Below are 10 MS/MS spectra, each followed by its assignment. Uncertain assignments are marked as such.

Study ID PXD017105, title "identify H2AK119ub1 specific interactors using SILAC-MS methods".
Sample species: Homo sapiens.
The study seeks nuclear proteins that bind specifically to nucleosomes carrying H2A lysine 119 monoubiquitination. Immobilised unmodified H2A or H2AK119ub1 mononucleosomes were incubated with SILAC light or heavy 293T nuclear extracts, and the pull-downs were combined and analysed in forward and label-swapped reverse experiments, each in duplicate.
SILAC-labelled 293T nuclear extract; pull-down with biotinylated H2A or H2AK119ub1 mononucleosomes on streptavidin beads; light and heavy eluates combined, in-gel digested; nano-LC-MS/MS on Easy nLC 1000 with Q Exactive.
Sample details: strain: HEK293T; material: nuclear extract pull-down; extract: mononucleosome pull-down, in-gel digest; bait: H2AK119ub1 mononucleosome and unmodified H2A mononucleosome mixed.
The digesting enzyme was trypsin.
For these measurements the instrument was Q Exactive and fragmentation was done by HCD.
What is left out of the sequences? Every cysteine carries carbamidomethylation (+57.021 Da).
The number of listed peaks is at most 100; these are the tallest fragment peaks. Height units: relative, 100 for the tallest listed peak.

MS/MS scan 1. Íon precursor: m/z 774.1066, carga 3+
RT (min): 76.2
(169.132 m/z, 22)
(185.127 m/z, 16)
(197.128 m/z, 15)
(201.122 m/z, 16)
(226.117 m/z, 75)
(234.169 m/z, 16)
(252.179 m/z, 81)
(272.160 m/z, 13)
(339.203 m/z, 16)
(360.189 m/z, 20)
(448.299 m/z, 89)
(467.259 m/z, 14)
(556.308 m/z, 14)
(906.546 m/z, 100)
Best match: LASLFSSLEPQIQPVYVPVPK[Label:13C(6)15N(2)], probability 90%
PTMs: a heavy SILAC label on K21
Calculated monoisotopic mass: 2319.2970 Da
Error: +0.4 ppm
Cleavages seen: 5 of 20
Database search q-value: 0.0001
Protein: RNA-binding protein 34 (RBM34, P42696)
Neutral mass: 2319.298 Da
Ions assigned: internal PV-CO = 169.13 | b2 = 185.13 | internal PV = 197.13 | internal SL = 201.12 | internal PQ = 226.12 | y2-H2O = 234.17 | y2 = 252.18 | b3 = 272.16 | internal PQI = 339.20 | internal PVY = 360.19 | y4 = 448.30 | internal PQIQ = 467.26 | internal PVYVP = 556.31 | y8 = 906.55

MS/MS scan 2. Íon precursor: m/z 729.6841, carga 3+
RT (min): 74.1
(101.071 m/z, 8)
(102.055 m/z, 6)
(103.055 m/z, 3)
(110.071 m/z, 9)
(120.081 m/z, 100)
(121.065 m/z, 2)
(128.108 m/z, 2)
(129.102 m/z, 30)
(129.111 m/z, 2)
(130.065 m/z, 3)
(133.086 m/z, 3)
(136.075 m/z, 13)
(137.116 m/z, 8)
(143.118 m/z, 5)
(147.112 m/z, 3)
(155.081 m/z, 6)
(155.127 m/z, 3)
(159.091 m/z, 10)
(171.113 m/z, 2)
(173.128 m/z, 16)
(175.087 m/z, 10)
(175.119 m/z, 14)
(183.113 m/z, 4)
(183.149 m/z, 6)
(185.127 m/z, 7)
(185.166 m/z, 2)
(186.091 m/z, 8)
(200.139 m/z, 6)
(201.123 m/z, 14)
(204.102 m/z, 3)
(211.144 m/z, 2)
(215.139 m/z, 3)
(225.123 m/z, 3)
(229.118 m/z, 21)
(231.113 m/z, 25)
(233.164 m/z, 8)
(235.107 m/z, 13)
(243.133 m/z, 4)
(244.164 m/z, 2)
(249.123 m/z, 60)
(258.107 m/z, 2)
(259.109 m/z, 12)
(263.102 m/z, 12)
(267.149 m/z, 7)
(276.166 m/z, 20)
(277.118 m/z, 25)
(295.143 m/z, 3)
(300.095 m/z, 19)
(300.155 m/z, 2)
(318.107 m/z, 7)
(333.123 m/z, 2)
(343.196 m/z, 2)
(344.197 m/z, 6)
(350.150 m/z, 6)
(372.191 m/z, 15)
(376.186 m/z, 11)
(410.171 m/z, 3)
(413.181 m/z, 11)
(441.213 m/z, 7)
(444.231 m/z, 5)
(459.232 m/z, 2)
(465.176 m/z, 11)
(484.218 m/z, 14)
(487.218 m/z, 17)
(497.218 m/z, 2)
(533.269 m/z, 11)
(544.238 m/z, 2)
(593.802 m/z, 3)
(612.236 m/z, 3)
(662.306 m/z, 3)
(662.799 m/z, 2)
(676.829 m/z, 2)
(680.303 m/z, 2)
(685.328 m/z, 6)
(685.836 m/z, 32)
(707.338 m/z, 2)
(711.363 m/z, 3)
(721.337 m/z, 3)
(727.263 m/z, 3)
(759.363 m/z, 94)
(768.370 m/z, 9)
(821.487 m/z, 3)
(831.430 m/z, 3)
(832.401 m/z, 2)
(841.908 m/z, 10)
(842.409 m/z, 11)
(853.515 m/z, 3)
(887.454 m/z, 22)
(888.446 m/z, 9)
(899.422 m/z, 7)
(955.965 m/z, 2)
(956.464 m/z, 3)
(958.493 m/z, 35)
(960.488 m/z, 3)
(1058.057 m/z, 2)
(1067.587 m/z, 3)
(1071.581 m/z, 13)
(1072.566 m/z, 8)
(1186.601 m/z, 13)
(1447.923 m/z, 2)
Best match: EFLDFFW[Oxidation]DIAKPEQETR, probability 75%; else another sequence or form, probability 25%
Neutral mass: 2186.030 Da
Ions assigned: immonium Q = 101.07 | a1 = 102.06 | immonium F = 120.08 | immonium W = 159.09 | y1 = 175.12 | internal IA = 185.13 | internal AK = 200.14 | internal LD-CO = 201.12 | internal LD = 229.12 | internal DF-CO = 235.11 | a2 = 249.12 | internal EQ = 258.11 | b2-H2O = 259.11 | internal DF = 263.10 | internal FF-CO = 267.15 | y2 = 276.17 | b2 = 277.12 | internal FF = 295.14 | internal DIA = 300.16 | internal W[Oxidation]D = 318.11 | internal FW[Oxidation] = 350.15 | b3-H2O = 372.19 | internal FLD = 376.19 | internal DFF = 410.17 | y7++ = 444.23 | internal FW[Oxidation]D = 465.18 | b4-H2O = 487.22 | internal FFW[Oxidation] = 497.22 | y4 = 533.27 | y10++ = 593.80 | y5 = 662.31 | y11-H2O++ = 685.84 | y6 = 759.36 | y12++ = 768.37 | y13++ = 841.91 | y13++ isotope = 842.41 | y7 = 887.45 | y14++ = 899.42 | y15++ = 955.97 | y15++ isotope = 956.46 | y8 = 958.49 | y9 = 1071.58 | y10 = 1186.60

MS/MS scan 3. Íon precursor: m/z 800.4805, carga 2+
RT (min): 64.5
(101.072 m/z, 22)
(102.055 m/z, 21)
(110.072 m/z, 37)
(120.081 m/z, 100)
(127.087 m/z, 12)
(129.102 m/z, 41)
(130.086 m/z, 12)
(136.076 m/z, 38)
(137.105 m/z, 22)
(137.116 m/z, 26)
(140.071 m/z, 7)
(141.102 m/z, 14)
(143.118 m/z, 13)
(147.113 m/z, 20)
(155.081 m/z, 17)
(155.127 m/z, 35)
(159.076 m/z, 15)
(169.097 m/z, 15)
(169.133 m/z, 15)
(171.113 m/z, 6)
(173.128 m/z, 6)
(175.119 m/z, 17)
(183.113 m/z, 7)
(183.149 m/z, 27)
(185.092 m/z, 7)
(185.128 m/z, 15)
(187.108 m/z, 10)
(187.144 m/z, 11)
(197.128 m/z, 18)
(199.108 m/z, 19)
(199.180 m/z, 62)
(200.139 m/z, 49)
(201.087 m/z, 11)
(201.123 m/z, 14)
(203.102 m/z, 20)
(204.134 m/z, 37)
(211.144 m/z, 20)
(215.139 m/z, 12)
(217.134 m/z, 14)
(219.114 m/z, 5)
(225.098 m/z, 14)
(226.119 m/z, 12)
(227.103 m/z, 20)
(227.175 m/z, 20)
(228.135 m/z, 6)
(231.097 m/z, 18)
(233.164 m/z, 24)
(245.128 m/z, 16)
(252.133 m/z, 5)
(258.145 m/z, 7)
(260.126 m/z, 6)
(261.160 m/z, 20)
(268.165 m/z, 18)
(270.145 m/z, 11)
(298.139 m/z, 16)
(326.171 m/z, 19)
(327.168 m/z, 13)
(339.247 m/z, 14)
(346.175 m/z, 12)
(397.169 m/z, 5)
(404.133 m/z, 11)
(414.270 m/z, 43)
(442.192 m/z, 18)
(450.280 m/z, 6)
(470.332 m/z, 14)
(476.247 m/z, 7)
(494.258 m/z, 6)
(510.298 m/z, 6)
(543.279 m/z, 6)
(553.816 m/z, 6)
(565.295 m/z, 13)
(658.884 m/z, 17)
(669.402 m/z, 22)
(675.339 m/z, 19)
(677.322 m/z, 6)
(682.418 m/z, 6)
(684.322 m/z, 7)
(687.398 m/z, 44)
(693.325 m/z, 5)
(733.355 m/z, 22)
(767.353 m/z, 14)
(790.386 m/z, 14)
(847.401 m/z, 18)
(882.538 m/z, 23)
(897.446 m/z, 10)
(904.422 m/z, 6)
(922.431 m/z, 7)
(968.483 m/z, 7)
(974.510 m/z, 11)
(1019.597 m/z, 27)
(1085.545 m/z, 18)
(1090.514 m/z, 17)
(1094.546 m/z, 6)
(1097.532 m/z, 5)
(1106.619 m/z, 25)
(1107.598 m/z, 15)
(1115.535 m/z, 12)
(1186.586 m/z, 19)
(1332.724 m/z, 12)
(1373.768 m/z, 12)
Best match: LIGPLSHSILTEAIK[Label:13C(6)15N(2)], probability 99%
PTMs: a heavy SILAC label on K15
Calculated monoisotopic mass: 1598.9487 Da
Error: -1.4 ppm
Cleavages seen: 8 of 14
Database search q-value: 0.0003
Protein: Ribonucleases P/MRP protein subunit POP1 (POP1, Q99575)
Neutral mass: 1598.946 Da
Ions assigned: immonium E = 102.06 | immonium H = 110.07 | y1-H2O = 137.12 | y1 = 155.13 | a2 = 199.18 | b2 = 227.18 | y3 = 339.25 | y4-H2O = 450.28 | y9++ = 510.30 | y10++ = 553.82 | y12++ = 658.88 | y6 = 682.42 | y13++ = 687.40 | y8 = 882.54 | y9 = 1019.60 | y10 = 1106.62 | y13 = 1373.77

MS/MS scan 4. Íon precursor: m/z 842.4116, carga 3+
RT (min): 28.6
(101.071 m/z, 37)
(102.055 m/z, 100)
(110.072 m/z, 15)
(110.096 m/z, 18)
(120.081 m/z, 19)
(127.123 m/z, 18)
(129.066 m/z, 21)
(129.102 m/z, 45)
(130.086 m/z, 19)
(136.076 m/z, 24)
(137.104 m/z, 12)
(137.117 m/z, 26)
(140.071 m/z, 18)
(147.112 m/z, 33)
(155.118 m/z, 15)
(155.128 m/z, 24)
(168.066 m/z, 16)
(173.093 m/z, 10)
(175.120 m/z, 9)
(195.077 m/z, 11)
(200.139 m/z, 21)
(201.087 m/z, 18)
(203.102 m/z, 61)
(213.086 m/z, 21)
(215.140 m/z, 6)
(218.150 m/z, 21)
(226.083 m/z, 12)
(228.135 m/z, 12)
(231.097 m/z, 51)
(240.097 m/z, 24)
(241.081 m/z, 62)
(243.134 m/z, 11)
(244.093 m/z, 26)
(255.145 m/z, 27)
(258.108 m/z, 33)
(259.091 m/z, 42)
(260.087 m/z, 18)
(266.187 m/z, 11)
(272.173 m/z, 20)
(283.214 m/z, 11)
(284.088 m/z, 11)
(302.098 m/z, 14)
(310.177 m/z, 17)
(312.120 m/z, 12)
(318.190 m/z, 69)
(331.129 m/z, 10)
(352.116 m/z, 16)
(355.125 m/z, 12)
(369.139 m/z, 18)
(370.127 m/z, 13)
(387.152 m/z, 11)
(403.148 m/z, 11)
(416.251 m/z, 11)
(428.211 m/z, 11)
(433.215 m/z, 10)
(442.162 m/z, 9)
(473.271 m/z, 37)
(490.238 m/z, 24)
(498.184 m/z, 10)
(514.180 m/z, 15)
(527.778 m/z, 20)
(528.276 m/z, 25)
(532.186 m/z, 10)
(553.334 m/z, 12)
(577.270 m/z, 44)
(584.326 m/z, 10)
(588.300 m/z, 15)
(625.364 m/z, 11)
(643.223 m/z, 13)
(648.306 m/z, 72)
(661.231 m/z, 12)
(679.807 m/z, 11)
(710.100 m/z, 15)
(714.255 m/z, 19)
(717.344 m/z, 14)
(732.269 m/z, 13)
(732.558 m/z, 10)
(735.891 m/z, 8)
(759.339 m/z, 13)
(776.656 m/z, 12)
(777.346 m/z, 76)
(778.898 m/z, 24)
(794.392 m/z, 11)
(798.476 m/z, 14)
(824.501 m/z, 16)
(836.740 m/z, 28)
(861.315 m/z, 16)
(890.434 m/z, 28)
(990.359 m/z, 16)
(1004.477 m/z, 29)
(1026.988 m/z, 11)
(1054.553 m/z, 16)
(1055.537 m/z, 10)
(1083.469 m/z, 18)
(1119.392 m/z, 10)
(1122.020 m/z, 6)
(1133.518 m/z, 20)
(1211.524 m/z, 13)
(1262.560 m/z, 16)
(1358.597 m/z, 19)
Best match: [Delta:H(2)C(2)]-KKDQVTAQEIFQDNHEDGPTAK, probability 50%; else another sequence or form, probability 50%
Neutral mass: 2524.213 Da
Ions assigned: immonium Q = 101.07 | immonium E = 102.06 | immonium H = 110.07 | immonium F = 120.08 | a1 = 127.12 | y1-H2O = 129.10 | y1-NH3 = 130.09 | y1 = 147.11 | b1 = 155.12 | y2-H2O = 200.14 | y2 = 218.15 | y5-H2O++ = 228.14 | b2-NH3 = 266.19 | b2 = 283.21 | y4 = 416.25 | y5 = 473.27 | b9++ = 527.78 | b9++ isotope = 528.28 | b10++ = 584.33 | y6 = 588.30 | b5 = 625.36 | y12++ = 679.81 | y7 = 717.34 | precursor-NH3+++ = 836.74 | b17++ = 1026.99 | b9 = 1054.55 | y10 = 1083.47 | y20++ = 1122.02 | y11 = 1211.52 | y12 = 1358.60

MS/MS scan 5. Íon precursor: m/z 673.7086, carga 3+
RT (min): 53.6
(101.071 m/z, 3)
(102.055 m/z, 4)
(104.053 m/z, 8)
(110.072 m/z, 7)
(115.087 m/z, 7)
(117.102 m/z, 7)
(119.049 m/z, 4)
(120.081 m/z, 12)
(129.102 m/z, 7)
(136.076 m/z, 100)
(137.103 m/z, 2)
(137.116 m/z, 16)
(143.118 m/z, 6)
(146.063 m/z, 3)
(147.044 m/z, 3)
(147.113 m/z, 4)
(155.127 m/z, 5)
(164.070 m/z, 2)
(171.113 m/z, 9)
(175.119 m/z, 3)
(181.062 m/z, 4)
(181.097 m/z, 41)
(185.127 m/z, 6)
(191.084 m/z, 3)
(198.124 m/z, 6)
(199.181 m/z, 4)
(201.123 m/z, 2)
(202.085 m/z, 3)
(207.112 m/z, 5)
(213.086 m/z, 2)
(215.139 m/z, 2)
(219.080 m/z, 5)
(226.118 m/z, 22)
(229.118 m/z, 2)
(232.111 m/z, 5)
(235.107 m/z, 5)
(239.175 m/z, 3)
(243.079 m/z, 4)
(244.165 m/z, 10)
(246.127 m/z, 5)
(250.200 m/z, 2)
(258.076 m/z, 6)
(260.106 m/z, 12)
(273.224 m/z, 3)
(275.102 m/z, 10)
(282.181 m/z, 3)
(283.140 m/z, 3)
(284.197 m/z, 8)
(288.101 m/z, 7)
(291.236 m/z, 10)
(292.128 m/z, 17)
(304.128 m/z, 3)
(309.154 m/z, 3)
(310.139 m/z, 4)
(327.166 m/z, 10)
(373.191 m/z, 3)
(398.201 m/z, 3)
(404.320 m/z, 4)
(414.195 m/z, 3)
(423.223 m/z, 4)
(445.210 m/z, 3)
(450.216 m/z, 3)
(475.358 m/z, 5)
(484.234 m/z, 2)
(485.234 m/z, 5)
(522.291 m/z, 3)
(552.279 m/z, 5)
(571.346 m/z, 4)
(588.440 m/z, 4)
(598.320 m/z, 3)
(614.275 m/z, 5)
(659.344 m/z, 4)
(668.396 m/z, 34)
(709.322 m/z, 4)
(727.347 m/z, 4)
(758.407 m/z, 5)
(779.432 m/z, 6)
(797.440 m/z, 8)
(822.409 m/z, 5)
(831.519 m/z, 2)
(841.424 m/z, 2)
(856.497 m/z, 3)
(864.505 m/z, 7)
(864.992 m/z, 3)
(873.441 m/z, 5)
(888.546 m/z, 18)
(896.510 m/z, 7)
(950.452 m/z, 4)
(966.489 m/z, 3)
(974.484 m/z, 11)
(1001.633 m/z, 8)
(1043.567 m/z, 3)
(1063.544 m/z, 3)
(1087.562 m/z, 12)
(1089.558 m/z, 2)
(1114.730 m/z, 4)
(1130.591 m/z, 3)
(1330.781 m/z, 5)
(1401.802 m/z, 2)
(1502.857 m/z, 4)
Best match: YQPQTASELIGNELAIK[Label:13C(6)15N(2)]K[Label:13C(6)15N(2)], probability 99%
PTMs: a heavy SILAC label on K17 and a heavy SILAC label on K18
Calculated monoisotopic mass: 2018.1019 Da
Error: +1.0 ppm
Cleavages seen: 13 of 17
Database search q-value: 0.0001
Protein: ATPase family AAA domain-containing protein 5 (ATAD5, Q96QE3)
Neutral mass: 2018.104 Da
Ions assigned: immonium Q = 101.07 | immonium E = 102.06 | immonium Y = 136.08 | y1-H2O = 137.12 | y1 = 155.13 | y2-H2O = 273.22 | b2-NH3 = 275.10 | internal LIG = 284.20 | y2 = 291.24 | b2 = 292.13 | internal PQT-H2O = 309.15 | internal PQT = 327.17 | internal PQTA = 398.20 | y3 = 404.32 | internal IGNE = 414.20 | y4 = 475.36 | internal PQTAS = 485.23 | y5 = 588.44 | internal PQTASE = 614.28 | y7 = 831.52 | y16++ = 864.51 | y8 = 888.55 | y9 = 1001.63 | y10 = 1114.73 | y12 = 1330.78 | y13 = 1401.80 | y14 = 1502.86

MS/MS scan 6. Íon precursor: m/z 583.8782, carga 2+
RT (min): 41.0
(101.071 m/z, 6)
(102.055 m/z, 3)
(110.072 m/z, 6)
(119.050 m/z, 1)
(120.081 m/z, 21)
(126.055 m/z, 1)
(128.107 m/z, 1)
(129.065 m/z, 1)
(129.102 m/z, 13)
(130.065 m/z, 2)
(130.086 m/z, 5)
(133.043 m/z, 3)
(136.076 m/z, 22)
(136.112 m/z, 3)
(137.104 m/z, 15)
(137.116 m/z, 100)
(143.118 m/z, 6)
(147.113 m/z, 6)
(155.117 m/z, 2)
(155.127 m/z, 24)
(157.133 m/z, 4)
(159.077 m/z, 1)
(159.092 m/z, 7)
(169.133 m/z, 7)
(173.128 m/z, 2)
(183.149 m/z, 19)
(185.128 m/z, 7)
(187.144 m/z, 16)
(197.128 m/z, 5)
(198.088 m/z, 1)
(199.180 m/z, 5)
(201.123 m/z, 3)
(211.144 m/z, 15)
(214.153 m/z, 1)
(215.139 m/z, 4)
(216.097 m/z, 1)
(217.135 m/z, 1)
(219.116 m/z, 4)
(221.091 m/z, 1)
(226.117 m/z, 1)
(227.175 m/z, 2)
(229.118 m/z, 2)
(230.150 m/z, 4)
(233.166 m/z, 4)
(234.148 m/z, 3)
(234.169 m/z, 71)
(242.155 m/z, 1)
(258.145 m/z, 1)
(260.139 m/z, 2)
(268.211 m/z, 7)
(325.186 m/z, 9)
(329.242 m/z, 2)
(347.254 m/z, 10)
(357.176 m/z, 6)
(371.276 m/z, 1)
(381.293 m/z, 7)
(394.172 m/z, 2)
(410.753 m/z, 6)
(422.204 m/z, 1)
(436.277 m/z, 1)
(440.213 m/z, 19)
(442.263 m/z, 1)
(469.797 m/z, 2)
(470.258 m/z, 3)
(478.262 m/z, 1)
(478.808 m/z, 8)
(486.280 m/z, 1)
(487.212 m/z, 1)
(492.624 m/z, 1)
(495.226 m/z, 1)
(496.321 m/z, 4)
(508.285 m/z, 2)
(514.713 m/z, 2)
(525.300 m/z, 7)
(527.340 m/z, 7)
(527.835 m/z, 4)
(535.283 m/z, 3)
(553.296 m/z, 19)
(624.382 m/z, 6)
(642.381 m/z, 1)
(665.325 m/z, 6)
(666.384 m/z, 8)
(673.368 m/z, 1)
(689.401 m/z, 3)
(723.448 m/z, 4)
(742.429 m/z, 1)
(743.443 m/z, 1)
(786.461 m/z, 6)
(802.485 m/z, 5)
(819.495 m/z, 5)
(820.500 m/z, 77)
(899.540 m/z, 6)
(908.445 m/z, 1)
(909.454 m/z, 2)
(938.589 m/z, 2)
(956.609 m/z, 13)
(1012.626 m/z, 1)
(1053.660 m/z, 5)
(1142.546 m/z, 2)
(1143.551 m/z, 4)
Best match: LPK[Label:13C(6)15N(2)]PVQDLIK[Label:13C(6)15N(2)], probability 99%
PTMs: a heavy SILAC label on K3 and a heavy SILAC label on K10
Calculated monoisotopic mass: 1165.7405 Da
Error: +1.1 ppm
Cleavages seen: 9 of 9
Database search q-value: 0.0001
Protein: Poly [ADP-ribose] polymerase 1 (PARP1, P09874)
Neutral mass: 1165.742 Da
Ions assigned: immonium Q = 101.07 | y1-H2O = 137.12 | y1 = 155.13 | a2 = 183.15 | b2 = 211.14 | y2 = 268.21 | internal PVQ = 325.19 | b3-H2O = 329.24 | b3 = 347.25 | internal QDL = 357.18 | y3 = 381.29 | y7++ = 410.75 | internal PVQD = 440.21 | y8-H2O++ = 469.80 | internal QDLI = 470.26 | y8++ = 478.81 | y4 = 496.32 | y9++ = 527.34 | internal PVQDL = 553.30 | y5 = 624.38 | internal PVQDLI = 666.38 | y6 = 723.45 | b7 = 786.46 | y7-H2O = 802.49 | y7 = 820.50 | b8 = 899.54 | y8-H2O = 938.59 | y8 = 956.61 | b9 = 1012.63 | y9 = 1053.66

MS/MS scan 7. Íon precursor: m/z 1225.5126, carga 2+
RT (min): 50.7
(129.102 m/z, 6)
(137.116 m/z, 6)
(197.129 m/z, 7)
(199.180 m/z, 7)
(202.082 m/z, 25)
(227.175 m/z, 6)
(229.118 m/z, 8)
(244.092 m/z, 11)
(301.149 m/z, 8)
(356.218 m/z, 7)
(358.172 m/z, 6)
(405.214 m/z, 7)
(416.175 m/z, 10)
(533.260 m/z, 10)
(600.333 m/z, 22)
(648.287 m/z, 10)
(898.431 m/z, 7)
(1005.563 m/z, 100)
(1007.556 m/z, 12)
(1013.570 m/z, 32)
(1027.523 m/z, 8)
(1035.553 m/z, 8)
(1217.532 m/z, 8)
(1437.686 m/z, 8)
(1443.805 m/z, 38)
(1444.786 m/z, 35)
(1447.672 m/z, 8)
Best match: NSVDLDDYEEEQDHLDACFK[Label:13C(6)15N(2)], probability 90%
PTMs: a heavy SILAC label on K20
Calculated monoisotopic mass: 2449.0107 Da
Error: -0.0 ppm
Cleavages seen: 6 of 19
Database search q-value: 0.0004
Protein: Lysine-specific demethylase PHF2 (PHF2, O75151)
Neutral mass: 2449.011 Da
Ions assigned: y1-H2O = 137.12 | b2 = 202.08 | b3 = 301.15 | b4 = 416.18 | y4 = 533.26 | y5 = 648.29 | y7 = 898.43

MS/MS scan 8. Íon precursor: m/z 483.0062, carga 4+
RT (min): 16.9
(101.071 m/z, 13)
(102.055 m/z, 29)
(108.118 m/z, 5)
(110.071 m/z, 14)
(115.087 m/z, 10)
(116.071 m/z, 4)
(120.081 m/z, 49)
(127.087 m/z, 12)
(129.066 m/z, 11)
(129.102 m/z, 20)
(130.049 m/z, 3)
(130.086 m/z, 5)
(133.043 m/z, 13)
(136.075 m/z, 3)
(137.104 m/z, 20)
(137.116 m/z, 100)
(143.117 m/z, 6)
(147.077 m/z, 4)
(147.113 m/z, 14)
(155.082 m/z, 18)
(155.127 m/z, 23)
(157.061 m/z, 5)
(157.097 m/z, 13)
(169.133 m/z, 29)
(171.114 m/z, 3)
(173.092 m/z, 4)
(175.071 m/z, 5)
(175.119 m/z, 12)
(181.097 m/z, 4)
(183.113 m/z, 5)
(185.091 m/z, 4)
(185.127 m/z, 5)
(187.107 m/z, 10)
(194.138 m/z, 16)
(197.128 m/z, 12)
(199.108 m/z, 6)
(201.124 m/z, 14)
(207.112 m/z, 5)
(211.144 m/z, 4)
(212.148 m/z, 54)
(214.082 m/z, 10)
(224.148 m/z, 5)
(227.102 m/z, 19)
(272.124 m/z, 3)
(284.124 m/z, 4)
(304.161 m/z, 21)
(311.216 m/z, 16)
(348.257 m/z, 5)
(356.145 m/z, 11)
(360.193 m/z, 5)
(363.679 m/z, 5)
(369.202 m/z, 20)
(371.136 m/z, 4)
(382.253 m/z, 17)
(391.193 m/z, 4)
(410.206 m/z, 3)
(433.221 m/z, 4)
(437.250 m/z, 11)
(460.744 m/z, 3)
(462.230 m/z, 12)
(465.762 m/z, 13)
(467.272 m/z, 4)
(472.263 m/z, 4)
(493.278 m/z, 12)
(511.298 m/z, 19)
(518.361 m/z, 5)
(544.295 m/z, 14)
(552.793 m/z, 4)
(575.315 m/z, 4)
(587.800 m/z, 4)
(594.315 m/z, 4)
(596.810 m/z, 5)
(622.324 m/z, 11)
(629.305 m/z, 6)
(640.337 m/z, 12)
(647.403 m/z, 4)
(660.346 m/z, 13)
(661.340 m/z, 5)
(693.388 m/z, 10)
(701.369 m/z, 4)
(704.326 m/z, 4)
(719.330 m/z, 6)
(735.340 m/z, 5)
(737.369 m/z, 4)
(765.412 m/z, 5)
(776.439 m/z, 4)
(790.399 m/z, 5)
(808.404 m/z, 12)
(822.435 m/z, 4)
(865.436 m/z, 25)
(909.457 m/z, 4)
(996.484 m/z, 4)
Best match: K[Label:13C(6)15N(2)]FSK[Label:13C(6)15N(2)]EEPVSSGPEEAVGK[Label:13C(6)15N(2)], probability 90%
PTMs: a heavy SILAC label on K1, a heavy SILAC label on K4 and a heavy SILAC label on K18
Calculated monoisotopic mass: 1927.9953 Da
Error: +0.2 ppm
Cleavages seen: 8 of 17
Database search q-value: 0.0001
Protein: Nucleolar protein 56 (NOP56, O00567)
Neutral mass: 1927.996 Da
Ions assigned: immonium E = 102.06 | immonium F = 120.08 | y1-H2O = 137.12 | y1 = 155.13 | y2-H2O = 194.14 | y2 = 212.15 | internal GPE = 284.12 | y3 = 311.22 | internal EEP = 356.15 | y7-H2O++ = 360.19 | y7++ = 369.20 | y4 = 382.25 | b8-H2O++ = 472.26 | y5 = 511.30 | b11-H2O++ = 587.80 | b11++ = 596.81 | y6-H2O = 622.32 | y6 = 640.34 | b6 = 765.41

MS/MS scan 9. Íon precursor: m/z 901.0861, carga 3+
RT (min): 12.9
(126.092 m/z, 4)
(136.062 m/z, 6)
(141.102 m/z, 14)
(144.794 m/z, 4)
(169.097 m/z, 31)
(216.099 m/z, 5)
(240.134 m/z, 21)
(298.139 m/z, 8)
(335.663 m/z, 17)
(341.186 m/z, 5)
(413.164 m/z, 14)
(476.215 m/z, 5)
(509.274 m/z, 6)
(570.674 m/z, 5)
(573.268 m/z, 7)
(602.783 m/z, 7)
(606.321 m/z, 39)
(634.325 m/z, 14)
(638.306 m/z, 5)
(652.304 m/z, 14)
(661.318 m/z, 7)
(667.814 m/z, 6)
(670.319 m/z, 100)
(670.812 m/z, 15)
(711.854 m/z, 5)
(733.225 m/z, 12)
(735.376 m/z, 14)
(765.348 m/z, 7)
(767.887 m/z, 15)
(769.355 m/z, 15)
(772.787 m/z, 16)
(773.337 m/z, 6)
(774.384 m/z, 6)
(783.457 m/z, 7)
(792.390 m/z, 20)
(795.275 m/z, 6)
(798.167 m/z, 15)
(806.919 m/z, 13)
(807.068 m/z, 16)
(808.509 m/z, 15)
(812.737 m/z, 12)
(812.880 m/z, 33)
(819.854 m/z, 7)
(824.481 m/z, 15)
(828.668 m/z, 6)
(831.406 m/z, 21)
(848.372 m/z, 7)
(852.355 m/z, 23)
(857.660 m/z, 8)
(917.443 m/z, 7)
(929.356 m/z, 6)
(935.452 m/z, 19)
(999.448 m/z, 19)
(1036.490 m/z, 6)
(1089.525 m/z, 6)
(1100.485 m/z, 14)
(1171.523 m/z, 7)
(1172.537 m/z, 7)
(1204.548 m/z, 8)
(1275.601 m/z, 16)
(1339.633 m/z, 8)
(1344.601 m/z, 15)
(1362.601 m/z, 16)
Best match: R[Label:13C(6)15N(4)]K[Label:13C(6)15N(2)]SEDGTPAEDGTPAATGGSQPPSM[Oxidation]GR[Label:13C(6)15N(4)], probability 90%
PTMs: a heavy SILAC label on R1, a heavy SILAC label on K2, oxidation on M25 and a heavy SILAC label on R27
Calculated monoisotopic mass: 2700.2404 Da
Error: -1.4 ppm
Cleavages seen: 11 of 26
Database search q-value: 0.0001
Protein: Myb-binding protein 1A (MYBBP1A, Q9BQG0)
Neutral mass: 2700.236 Da
Ions assigned: internal TGG = 216.10 | internal PAA = 240.13 | internal PAE = 298.14 | y6++ = 335.66 | internal PAED = 413.16 | y4 = 476.22 | y5 = 573.27 | b11++ = 602.78 | y6-CH4SO = 606.32 | b5 = 634.33 | y6-H2O = 652.30 | y14-H2O++ = 661.32 | y6 = 670.32 | b7-H2O = 774.38 | b7 = 792.39 | y10-CH4SO = 935.45 | y10 = 999.45 | b10 = 1089.53 | y11 = 1100.49 | y12 = 1171.52 | b11 = 1204.55 | y14 = 1339.63 | b13-H2O = 1344.60 | b13 = 1362.60

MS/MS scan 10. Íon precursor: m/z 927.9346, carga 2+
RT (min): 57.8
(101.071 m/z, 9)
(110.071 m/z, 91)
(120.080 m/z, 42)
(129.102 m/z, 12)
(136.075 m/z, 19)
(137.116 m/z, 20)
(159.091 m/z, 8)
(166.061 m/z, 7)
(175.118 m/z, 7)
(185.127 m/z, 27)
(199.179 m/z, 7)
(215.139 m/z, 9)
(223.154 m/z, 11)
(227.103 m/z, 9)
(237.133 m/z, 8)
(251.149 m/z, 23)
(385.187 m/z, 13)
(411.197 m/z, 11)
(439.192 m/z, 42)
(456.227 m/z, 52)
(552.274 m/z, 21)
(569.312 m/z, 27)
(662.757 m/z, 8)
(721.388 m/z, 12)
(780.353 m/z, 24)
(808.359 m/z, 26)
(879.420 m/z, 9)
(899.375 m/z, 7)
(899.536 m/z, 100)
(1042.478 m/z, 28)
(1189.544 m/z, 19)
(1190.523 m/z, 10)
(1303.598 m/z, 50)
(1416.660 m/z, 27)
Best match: SDVHLNFYVYYGPDR[Label:13C(6)15N(4)], probability 99%
PTMs: a heavy SILAC label on R15
Calculated monoisotopic mass: 1853.8612 Da
Error: -3.5 ppm
Cleavages seen: 7 of 14
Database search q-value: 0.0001
Protein: Helicase-like transcription factor (HLTF, Q14527)
Neutral mass: 1853.855 Da
Ions assigned: immonium H = 110.07 | immonium F = 120.08 | immonium Y = 136.08 | y1 = 185.13 | internal HL-CO = 223.15 | internal VH = 237.13 | internal HL = 251.15 | a4 = 411.20 | b4 = 439.19 | b5 = 552.27 | y6 = 780.35 | y7 = 879.42 | y8 = 1042.48 | y9 = 1189.54 | y10 = 1303.60 | y11 = 1416.66